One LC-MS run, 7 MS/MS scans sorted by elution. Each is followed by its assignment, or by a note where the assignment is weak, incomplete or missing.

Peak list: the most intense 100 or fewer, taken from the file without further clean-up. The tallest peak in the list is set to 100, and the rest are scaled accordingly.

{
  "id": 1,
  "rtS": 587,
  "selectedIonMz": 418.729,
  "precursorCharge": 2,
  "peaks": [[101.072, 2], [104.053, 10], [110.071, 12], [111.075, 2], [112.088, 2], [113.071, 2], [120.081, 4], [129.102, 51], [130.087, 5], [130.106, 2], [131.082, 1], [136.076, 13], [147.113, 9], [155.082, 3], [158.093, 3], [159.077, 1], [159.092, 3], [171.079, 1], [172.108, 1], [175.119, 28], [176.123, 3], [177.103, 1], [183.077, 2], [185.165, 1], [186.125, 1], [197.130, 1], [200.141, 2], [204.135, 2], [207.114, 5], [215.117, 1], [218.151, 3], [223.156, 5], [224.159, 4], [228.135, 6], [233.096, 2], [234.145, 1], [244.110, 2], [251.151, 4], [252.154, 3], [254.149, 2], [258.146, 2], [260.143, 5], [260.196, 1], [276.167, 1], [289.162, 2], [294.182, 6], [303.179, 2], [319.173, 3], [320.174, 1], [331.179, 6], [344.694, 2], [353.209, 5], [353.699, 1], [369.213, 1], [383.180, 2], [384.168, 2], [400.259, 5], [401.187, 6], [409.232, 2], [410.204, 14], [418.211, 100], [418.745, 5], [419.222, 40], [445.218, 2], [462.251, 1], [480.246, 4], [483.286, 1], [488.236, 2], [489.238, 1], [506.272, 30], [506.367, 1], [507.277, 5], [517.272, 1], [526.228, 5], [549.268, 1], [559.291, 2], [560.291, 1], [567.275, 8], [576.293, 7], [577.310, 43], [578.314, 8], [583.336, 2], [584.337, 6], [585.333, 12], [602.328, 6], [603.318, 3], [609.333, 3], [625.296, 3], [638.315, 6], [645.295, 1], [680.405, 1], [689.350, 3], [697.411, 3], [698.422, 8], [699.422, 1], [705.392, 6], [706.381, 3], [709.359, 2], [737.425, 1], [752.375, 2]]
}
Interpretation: MKAPAYR (confidence 35%)
Peaks accounted for:
m/z 104.05: imm(M)
m/z 112.09: imm(R-NH3)
m/z 136.08: imm(Y)
m/z 158.09: y1-NH3
m/z 175.12: y1
m/z 176.12: y1 isotope
m/z 260.14: b2
m/z 289.16: y5++
m/z 320.17: y2-H2O
m/z 331.18: b3
m/z 344.69: y6-NH3++
m/z 353.21: y6++
m/z 506.27: y4
m/z 507.28: y4 isotope
m/z 577.31: y5
m/z 578.31: y5 isotope

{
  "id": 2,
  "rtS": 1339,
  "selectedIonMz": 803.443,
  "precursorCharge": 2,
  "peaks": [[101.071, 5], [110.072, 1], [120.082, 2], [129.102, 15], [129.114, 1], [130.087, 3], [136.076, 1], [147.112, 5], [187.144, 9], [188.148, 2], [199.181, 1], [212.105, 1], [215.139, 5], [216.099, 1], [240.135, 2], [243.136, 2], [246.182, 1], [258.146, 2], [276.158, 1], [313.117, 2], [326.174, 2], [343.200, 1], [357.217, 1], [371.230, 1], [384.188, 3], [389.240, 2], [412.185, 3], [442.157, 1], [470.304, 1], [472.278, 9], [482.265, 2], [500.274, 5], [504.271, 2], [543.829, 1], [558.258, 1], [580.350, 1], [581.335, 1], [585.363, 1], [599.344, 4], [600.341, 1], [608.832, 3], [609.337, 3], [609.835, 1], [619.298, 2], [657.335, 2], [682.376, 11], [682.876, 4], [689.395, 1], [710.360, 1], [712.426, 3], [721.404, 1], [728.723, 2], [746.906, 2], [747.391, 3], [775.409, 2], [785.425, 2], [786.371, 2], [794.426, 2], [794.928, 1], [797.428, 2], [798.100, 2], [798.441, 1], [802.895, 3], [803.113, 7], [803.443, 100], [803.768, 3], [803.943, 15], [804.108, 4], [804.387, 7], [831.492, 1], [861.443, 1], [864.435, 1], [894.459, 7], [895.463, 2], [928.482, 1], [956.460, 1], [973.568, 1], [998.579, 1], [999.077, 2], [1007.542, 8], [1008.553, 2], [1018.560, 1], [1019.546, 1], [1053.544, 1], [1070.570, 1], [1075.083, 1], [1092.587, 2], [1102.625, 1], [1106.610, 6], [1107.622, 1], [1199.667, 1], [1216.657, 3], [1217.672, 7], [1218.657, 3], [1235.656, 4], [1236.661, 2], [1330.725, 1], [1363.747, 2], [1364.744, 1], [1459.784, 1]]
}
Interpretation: EKIEYLNEVVLEK (confidence 75%)
Peaks accounted for:
m/z 129.10: y1-H2O
m/z 130.09: y1-NH3
m/z 136.08: imm(Y)
m/z 147.11: y1
m/z 240.14: b2-H2O
m/z 258.15: b2
m/z 276.16: y2
m/z 371.23: b3
m/z 389.24: y3
m/z 470.30: y4-H2O
m/z 472.28: y8++
m/z 482.27: b4-H2O
m/z 500.27: b4
m/z 803.44: precursor++
m/z 803.94: precursor++ isotope
m/z 1106.61: y9
m/z 1107.62: y9 isotope
m/z 1235.66: y10
m/z 1236.66: y10 isotope
m/z 1330.73: b11
m/z 1459.78: b12
Apparently also in the isolation window: TIQPNDDVNKSQSSNDTFPTGMHIAAYKK, 4+, precursor 802.64. Ions: b2 215.14, b3 343.20, y5 580.35, y9 1018.56, y11 1216.66

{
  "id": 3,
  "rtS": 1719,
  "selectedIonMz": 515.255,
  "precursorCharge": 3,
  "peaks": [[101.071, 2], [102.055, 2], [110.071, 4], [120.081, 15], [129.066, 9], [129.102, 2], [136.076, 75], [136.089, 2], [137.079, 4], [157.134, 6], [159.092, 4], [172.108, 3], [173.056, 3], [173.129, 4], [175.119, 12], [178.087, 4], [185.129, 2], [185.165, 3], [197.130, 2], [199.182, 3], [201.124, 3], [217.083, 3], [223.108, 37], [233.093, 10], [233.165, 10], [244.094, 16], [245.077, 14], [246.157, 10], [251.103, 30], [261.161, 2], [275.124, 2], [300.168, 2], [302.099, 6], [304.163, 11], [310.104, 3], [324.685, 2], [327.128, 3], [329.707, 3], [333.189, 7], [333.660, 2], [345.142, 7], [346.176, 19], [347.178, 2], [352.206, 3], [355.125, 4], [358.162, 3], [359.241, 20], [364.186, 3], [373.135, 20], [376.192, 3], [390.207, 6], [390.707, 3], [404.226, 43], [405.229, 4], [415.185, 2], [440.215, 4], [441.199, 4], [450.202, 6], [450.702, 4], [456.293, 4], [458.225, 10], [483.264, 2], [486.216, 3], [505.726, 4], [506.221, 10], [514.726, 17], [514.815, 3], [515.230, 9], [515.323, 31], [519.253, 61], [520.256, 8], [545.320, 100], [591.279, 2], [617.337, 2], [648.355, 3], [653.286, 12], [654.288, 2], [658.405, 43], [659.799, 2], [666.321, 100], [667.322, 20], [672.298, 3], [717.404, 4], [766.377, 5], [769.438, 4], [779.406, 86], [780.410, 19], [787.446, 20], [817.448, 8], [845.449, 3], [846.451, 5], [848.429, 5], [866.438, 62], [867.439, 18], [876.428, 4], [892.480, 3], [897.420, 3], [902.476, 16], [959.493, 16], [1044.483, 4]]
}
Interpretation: unassigned
Part of the spectrum fits: AGDEIWIAR, 2+, precursor 515.77. Ions: b2 129.07, y1 175.12, b3 244.09, y2 246.16, y3 359.24, b4 373.14, b5 486.22, y4 545.32, y5 658.41, b6 672.30, y6 787.45, y7 902.48, y8 959.49

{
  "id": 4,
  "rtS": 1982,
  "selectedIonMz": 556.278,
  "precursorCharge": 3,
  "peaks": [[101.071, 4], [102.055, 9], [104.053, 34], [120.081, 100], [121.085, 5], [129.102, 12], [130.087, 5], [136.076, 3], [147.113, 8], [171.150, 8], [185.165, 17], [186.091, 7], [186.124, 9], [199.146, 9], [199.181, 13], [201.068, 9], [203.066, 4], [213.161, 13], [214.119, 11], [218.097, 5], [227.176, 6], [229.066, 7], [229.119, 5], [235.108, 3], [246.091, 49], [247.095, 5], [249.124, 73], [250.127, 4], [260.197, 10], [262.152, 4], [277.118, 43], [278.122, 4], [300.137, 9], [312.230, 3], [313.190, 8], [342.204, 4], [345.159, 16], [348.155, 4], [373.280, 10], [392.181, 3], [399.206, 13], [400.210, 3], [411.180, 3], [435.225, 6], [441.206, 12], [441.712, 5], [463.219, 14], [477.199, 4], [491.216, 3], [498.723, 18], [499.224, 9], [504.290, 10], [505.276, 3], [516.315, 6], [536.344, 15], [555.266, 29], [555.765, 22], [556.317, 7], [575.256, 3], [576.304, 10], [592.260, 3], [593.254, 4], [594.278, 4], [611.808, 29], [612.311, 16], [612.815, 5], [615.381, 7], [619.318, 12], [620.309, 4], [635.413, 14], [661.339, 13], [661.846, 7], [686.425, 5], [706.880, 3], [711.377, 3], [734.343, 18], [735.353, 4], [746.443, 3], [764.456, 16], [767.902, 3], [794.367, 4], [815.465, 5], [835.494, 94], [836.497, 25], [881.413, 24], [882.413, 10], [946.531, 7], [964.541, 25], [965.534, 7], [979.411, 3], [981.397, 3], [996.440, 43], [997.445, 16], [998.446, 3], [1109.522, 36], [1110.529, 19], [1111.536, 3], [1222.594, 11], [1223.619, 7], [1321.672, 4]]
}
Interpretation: MNVVILDFDDNKSR isolated at M+1 (confidence 90%)
Peaks accounted for:
m/z 104.05: imm(M)
m/z 120.08: imm(F)
m/z 121.09: imm(F) isotope
m/z 171.15: int. VV-CO
m/z 185.17: int. VI-CO
m/z 186.12: int. NV-CO
m/z 199.15: int. VV
m/z 199.18: int. IL-CO
m/z 213.16: int. VI
m/z 214.12: int. NV
m/z 218.10: a2
m/z 227.18: int. IL
m/z 229.07: b2-NH3
m/z 229.12: int. LD
m/z 246.09: b2
m/z 247.10: b2 isotope
m/z 262.15: y2
m/z 312.23: int. VVI
m/z 342.20: int. ILD
m/z 345.16: b3
m/z 441.21: y7++
m/z 441.71: y7++ isotope
m/z 491.22: int. LDFD
m/z 498.72: y8++
m/z 499.22: y8++ isotope
m/z 504.29: y4
m/z 611.81: y10++
m/z 612.31: y10++ isotope
m/z 612.82: y10++ 2nd isotope
m/z 619.32: y5
m/z 661.34: y11++
m/z 661.85: y11++ isotope
m/z 734.34: y6
m/z 767.90: y13++
m/z 881.41: y7
m/z 882.41: y7 isotope
m/z 979.41: y8-NH3
m/z 996.44: y8
m/z 997.45: y8 isotope
m/z 998.45: y8 2nd isotope
m/z 1109.52: y9
m/z 1110.53: y9 isotope
m/z 1111.54: y9 2nd isotope
m/z 1222.59: y10
m/z 1321.67: y11
Apparently also in the isolation window: FEAEVYILK, 2+, precursor 556.31. Ions: y1 147.11, y2 260.20, b2 277.12, b3 348.16, y3 373.28, b4 477.20, y4 536.34, y5 635.41, y6 764.46, y7 835.49, y8 964.54

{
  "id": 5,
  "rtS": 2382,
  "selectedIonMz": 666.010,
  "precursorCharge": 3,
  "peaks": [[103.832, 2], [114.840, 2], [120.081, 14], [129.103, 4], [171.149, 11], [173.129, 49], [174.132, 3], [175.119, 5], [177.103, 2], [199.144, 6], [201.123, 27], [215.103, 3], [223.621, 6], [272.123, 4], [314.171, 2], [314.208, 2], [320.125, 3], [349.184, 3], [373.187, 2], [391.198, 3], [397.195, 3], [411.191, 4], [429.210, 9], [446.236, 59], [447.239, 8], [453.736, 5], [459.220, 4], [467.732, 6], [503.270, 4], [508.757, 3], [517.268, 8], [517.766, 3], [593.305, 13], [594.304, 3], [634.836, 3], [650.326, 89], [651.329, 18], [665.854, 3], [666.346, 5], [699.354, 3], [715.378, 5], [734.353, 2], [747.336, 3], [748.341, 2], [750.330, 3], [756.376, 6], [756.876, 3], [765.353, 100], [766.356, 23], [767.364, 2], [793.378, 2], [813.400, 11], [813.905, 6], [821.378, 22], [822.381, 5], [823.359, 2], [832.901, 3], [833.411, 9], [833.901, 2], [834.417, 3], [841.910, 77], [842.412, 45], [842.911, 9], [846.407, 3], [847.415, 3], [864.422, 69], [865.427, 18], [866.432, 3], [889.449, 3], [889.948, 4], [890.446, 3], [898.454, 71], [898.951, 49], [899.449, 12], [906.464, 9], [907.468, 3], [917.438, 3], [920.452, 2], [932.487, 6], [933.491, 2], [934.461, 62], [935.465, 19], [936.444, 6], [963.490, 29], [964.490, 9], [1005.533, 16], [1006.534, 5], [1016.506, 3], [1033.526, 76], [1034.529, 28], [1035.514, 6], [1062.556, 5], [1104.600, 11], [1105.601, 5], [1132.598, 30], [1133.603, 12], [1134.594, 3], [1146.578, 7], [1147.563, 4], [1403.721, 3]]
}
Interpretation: no reliable match

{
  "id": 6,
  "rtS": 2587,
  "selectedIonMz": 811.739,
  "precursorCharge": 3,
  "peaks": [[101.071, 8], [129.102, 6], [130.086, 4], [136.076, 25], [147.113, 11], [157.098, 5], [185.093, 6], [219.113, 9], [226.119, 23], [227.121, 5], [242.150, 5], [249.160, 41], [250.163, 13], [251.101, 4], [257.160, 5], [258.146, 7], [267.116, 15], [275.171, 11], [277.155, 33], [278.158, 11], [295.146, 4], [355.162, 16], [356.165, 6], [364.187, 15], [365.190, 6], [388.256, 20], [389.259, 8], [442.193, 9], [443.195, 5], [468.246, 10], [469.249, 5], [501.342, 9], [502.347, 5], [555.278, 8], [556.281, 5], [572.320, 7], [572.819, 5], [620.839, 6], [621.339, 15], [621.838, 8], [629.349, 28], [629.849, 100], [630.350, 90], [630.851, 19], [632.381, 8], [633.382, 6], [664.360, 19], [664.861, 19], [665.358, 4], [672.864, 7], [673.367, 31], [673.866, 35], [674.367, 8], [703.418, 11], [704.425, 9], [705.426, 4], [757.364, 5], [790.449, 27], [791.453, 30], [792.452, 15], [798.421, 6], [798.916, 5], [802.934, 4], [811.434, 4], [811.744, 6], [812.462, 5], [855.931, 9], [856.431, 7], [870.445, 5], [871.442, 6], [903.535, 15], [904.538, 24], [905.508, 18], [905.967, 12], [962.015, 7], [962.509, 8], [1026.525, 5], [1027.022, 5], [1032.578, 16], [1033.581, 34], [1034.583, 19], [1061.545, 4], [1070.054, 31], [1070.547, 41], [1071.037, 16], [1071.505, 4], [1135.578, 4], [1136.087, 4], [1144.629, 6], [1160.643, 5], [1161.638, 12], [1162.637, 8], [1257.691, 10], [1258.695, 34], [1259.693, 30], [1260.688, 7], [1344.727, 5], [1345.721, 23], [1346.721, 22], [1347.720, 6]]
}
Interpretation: YMSELVDFARDNGYVQTVLGR (confidence 60%)
Peaks accounted for:
m/z 101.07: imm(Q)
m/z 136.08: imm(Y)
m/z 267.12: a2
m/z 798.42: y14++
m/z 798.92: y14++ isotope
m/z 855.93: y15++
m/z 856.43: y15++ isotope
m/z 962.02: y17++
m/z 962.51: y17++ isotope
m/z 1026.53: y18++
m/z 1027.02: y18++ isotope
m/z 1061.55: y19-NH3++
m/z 1070.05: y19++
m/z 1070.55: y19++ isotope
m/z 1135.58: y20++
m/z 1136.09: y20++ isotope
Apparently also in the isolation window: LYSPQELSAMILQK, 2+, precursor 810.94. Ions: y1 147.11, y2 275.17, b2 277.16, b3 364.19, y3 388.26, y4 501.34, y5 632.38, y6 703.42, y7 790.45, y8 903.54, y9 1032.58, y10 1160.64, y11 1257.69, y12 1344.73

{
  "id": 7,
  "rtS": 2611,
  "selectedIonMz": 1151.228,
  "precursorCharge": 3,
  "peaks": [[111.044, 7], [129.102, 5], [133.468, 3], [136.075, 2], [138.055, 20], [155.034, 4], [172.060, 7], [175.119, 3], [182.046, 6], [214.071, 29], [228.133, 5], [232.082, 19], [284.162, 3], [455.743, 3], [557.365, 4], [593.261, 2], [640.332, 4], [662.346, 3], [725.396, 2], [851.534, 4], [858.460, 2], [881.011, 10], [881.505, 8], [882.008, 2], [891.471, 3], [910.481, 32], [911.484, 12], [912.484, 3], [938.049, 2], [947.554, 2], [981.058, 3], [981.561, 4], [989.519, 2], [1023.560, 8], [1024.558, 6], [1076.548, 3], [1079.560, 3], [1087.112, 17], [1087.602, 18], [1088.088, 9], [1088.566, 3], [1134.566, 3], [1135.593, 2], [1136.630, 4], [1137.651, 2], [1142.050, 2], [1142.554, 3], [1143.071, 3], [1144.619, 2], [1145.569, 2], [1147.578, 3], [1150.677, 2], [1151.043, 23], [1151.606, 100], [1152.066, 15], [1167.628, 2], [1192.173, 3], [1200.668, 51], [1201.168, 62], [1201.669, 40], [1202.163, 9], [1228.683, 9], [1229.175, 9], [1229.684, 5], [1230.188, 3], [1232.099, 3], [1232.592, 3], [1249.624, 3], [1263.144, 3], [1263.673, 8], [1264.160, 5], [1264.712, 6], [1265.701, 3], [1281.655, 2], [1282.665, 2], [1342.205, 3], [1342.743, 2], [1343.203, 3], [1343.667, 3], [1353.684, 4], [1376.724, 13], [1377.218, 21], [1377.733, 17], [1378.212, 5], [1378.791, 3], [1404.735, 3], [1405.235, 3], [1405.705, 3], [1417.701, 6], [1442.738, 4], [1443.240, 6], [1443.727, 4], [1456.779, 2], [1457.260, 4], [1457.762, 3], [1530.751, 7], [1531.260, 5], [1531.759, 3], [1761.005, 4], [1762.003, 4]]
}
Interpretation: no confident match

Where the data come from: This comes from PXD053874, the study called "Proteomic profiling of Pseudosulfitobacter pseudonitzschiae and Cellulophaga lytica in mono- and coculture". The study's record names Cellulophaga lytica and Pseudosulfitobacter pseudonitzschiae. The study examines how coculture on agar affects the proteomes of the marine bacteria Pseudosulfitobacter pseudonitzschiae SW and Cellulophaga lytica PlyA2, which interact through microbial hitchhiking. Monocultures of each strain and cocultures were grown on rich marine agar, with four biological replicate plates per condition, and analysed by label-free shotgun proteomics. Experimental condition: material: cells from agar colonies; medium: RMAR agar (1.2% agar). Proteins were digested with trypsin. Spectra from Orbitrap Exploris 480, fragmentation method HCD.